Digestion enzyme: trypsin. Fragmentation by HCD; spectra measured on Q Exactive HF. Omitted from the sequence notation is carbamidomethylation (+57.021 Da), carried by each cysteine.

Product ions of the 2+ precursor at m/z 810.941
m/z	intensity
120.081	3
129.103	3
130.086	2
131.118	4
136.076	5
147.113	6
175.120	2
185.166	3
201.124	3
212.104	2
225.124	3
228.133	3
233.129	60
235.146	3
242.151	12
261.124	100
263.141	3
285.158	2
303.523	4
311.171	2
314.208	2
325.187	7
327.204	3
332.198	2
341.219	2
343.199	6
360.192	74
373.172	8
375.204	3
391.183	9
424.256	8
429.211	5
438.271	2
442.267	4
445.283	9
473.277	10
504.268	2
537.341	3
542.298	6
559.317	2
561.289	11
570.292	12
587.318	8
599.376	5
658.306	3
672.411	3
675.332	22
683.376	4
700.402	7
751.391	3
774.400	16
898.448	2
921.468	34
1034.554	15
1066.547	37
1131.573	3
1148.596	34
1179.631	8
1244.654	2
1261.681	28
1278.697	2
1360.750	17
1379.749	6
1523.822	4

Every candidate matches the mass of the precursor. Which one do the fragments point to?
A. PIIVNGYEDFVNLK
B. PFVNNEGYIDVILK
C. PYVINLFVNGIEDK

Option C, PYVINLFVNGIEDK.

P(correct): 99%
Fragment ions: 261.124 = b2, 360.192 = b3, 233.129 = a2, 921.468 = y8, 1148.596 = y10, 1261.681 = y11, 675.332 = y6, 1360.750 = y12, 774.400 = y7, 1034.554 = y9, 570.292 = b5-NH3, 561.289 = y5, 473.277 = b4, 445.283 = a4, 391.183 = y3, 587.318 = b5, 373.172 = y3-H2O, 700.402 = b6, 147.113 = y1, 136.076 = imm Y, 1523.822 = y13, 683.376 = b6-NH3, 129.103 = y1-H2O, 327.204 = VIN internal, 228.133 = IN internal, 263.141 = YV internal, 235.146 = YV-CO internal, 1131.573 = y10-NH3, 658.306 = y6-NH3, 672.411 = a6, 120.081 = imm F, 375.204 = NLF internal, 332.198 = a3, 341.219 = INL internal, 130.086 = y1-NH3, 1244.654 = y11-NH3, 504.268 = y4, 285.158 = NGI internal